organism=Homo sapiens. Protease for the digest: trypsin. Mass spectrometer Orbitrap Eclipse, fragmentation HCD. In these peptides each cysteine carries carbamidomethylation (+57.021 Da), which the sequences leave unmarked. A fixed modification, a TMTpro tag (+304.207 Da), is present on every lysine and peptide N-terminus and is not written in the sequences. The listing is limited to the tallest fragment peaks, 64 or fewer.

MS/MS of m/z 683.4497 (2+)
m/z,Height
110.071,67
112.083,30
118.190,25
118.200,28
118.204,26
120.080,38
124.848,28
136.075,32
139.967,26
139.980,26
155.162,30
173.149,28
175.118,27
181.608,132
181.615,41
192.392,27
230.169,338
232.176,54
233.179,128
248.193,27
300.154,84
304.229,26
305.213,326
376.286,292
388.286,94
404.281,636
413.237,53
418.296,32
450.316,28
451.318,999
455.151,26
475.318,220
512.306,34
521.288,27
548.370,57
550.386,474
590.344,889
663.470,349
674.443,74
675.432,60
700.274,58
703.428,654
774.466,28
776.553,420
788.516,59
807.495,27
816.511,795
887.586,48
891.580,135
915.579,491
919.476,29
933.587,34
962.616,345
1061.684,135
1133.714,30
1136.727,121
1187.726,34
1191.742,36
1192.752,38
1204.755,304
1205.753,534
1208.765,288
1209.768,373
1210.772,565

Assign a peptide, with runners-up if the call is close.
VADLLVK
Confidence: confident

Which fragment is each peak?
300.154	int ADL
305.213	tag ion
376.286	a1
404.281	b1
413.237	int ADLL
451.318	y1
475.318	b2
550.386	y2
590.344	b3
663.470	y3
674.443	p-H2O++
675.432	a4
703.428	b4
776.553	y4
788.516	a5
816.511	b5
887.586	a6
891.580	y5
915.579	b6
962.616	y6

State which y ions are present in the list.
y1, y2, y3, y4, y5 and y6.